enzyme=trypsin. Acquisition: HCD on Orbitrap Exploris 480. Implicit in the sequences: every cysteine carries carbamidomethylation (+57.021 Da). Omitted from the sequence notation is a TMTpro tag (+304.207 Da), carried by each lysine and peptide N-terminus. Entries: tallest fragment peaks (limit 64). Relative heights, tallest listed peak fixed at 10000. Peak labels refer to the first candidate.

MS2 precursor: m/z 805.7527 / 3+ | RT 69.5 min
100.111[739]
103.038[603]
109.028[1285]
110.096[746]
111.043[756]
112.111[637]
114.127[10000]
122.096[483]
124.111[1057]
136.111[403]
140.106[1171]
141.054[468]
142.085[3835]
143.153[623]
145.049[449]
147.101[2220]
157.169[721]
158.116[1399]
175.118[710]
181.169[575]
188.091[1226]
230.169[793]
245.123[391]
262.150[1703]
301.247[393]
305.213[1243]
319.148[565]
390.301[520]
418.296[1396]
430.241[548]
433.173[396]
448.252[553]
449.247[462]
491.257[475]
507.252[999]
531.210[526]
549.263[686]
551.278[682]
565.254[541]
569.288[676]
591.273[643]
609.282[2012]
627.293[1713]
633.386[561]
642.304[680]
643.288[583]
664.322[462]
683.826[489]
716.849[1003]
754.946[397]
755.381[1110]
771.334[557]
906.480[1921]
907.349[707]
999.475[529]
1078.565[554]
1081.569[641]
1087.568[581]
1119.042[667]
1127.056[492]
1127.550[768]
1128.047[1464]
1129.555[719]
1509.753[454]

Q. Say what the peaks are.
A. {"y1": 175.12, "y2": 262.15, "y5": 565.25, "y6": 664.32, "y7": 907.35, "y10": 1509.75, "y10 2+": 755.38, "y15 2+": 999.48, "b1": 418.30, "b3": 633.39, "b6": 906.48, "b9 2+": 754.95, "y2-NH3": 245.12, "a1": 390.30, "intact tag": 305.21}

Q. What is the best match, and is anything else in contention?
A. INTASDGKLY(ph)VSSESR - 99%

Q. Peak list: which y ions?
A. y1, y2, y5, y6, y7, y10 and y15.

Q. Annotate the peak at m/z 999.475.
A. Ion y15 2+ is the peak at m/z 999.475: the last 15 residues (NTASDGKLYVSSESR), charge 2+.